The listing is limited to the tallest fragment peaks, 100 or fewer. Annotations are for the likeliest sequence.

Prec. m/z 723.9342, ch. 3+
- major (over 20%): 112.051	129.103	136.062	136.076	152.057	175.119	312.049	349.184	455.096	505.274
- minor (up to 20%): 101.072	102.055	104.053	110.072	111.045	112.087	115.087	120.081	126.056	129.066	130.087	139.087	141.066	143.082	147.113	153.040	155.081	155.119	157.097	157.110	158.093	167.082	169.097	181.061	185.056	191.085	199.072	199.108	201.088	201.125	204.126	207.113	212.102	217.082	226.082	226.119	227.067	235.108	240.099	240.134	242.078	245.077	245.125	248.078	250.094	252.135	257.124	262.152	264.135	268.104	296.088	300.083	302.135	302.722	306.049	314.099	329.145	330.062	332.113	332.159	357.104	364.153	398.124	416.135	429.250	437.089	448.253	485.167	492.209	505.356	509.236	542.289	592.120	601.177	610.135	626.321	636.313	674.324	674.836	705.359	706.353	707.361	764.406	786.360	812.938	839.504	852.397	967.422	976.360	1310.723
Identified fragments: y5+ (505.274); y1+ (175.119); imm Y (136.076); y3+ (349.184); y6+ (636.313); imm E (102.055); b2+ (235.108); a2+ (207.113); imm M (104.053); y8+ (852.397); y4+ (448.253); y1-NH3+ (158.093); y9+ (967.422); y2+ (262.152); y3-NH3+ (332.159); imm Q (101.072); b3+ (364.153); imm R-NH3 (112.087); b4+ (492.209); y1-H2O+ (157.110); b9-H3PO4+ (976.360); y2-NH3+ (245.125); internal AEQ (329.145)
Proposed peptide: YAEQQGS(ph)DDEDESMGVSSR (very high, 99%)
Mods: phosphorylation on S7
Backbone bonds with an ion: 11 of 18
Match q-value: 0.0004
Protein match: Casein kinase II subunit beta-1 (ckb-1, Q8TG12)
Protein positions: 285-303
Observed mass: 2168.781 Da

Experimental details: Sample from Neurospora crassa. Recorded for this sample: strain: FGSC 2489; genotype: wild type; medium: Vogel's salts, pre-grown on 2% sucrose; treatment: glucomannodextrins; dose: 2 mM; time: 2 minute; extract: IMAC phosphopeptide enrichment. Proteins were subjected to digestion with trypsin. Source instrument: Q Exactive.